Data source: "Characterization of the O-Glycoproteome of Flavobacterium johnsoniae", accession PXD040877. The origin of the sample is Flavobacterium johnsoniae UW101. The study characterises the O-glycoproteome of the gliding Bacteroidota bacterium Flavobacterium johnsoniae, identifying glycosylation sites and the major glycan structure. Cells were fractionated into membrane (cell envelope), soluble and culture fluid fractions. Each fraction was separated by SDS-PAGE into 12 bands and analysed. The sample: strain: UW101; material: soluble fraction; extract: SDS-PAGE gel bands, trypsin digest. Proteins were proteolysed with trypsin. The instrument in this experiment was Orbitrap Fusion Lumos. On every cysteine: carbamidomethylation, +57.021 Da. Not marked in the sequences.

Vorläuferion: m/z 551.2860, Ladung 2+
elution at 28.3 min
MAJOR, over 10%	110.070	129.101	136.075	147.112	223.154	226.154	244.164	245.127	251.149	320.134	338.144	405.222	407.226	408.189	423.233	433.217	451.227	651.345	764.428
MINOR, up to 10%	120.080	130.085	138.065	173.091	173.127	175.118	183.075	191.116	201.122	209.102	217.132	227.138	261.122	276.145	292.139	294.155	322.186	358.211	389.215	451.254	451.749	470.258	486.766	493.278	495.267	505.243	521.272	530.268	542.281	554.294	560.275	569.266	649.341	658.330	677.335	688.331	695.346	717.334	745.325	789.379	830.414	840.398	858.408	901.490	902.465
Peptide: EAHIPFYPK
P(correct): 99%
Formula: C54H76N12O13 | Calculated mass: 1100.5655 Da | Mass error: -7.3 ppm | Explained intensity: 88% | Precursor neutral mass: 1100.557 Da | Order not shown by the fragments: none
Peak annotations: 338.144 [b3]; 651.345 [y5]; 244.164 [y2]; 320.134 [b3-18]; 110.070 [H immonium]; 407.226 [y3]; 433.217 [b4-18]; 408.189 [PFY internal]; 223.154 [HI-28 internal]; 245.127 [PF internal]; 451.227 [b4]; 226.154 [y2-18]; 764.428 [y6]; 251.149 [HI internal]; 136.075 [Y immonium]; 129.101 [y1-18]; 147.112 [y1]; 423.233 [a4]; 542.281 [precursor-18^2]; 695.346 [b6]; 209.102 [AH internal]; 677.335 [b6-18]; 858.408 [b7]; 521.272 [IPFY internal]; 173.091 [a2]; 322.186 [AHI internal]; 486.766 [y8^2]; 120.080 [F immonium]; 217.132 [PF-28 internal]; 554.294 [y4]; 130.085 [y1-17]; 840.398 [b7-18]; 901.490 [y7]; 830.414 [a7]; 227.138 [y2-17]; 389.215 [y3-18]; 358.211 [IPF internal]; 505.243 [PFYP internal]; 530.268 [b5-18]; 183.075 [b2-18]; 495.267 [HIPF internal]; 261.122 [YP internal]